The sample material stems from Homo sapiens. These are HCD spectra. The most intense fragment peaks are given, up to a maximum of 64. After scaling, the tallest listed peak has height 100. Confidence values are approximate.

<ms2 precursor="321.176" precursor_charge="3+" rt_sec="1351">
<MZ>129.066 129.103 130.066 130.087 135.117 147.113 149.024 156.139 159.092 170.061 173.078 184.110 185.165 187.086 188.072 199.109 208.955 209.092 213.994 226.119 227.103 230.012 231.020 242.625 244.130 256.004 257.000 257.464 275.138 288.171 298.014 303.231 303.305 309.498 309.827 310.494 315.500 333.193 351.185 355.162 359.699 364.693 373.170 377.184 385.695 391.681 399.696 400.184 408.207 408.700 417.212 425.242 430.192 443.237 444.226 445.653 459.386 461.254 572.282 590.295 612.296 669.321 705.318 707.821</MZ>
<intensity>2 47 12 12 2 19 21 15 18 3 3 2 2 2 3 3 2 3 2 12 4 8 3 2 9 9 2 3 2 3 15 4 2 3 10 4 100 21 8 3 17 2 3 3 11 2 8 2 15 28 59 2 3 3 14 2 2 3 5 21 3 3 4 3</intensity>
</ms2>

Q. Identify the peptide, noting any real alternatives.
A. KDKEQWK
ID confidence: near certain, 99%
Close rivals: -

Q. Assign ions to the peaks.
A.
129.10	y1-H2O
130.09	y1-NH3
147.11	y1
159.09	immonium W
226.12	b2-H2O
227.10	b2-NH3
242.63	b4-NH3 2+
244.13	b2
315.50	precursor-NH3 3+
333.19	y2
351.19	y5-NH3 2+
355.16	internal-DKE-H2O
359.70	y5 2+
373.17	internal-DKE
399.70	b6-NH3 2+
408.21	b6 2+
408.70	y6-NH3 2+
417.21	y6 2+
444.23	y3-NH3
461.25	y3
572.28	y4-H2O
590.30	y4
612.30	b5-NH3

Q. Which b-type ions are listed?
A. b2 and b6.

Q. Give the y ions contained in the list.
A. y1, y2, y3, y4, y5 and y6.

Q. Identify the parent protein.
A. L-lactate dehydrogenase A chain (LDHA, P00338), residues 222 to 228.

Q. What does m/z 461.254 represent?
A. m/z 461.254 represents y3, namely the last 3 residues (QWK), charge 1+.